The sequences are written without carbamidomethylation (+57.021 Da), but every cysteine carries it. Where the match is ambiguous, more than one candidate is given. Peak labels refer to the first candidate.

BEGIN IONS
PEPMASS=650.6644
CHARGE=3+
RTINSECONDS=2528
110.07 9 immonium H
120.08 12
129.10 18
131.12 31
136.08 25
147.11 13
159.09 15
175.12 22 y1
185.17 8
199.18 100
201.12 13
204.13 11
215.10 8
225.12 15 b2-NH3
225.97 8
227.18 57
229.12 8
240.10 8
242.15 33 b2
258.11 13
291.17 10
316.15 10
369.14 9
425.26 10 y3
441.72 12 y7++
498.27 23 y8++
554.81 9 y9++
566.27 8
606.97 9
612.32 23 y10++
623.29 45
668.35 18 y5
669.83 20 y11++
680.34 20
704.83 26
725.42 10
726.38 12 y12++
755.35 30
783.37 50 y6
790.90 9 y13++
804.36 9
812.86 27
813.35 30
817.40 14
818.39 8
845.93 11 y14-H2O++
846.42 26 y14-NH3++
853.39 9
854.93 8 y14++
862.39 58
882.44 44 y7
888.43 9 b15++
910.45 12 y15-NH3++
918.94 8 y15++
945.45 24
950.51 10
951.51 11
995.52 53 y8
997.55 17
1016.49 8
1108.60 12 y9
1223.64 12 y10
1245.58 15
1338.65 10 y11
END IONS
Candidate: LQQELDDLLVDQDHLR
How sure: 45%
Next best: IQQELDDLLVDQDHLR (confidence 45%)

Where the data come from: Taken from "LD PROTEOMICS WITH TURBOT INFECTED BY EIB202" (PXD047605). Sampled organism(s): Scophthalmus maximus. The sample: material: liver lipid droplets; time: 48 hours post-injection; treatment: PBS injection (control). The enzyme used for digestion was trypsin. Fragmentation by HCD; spectra measured on Q Exactive HF.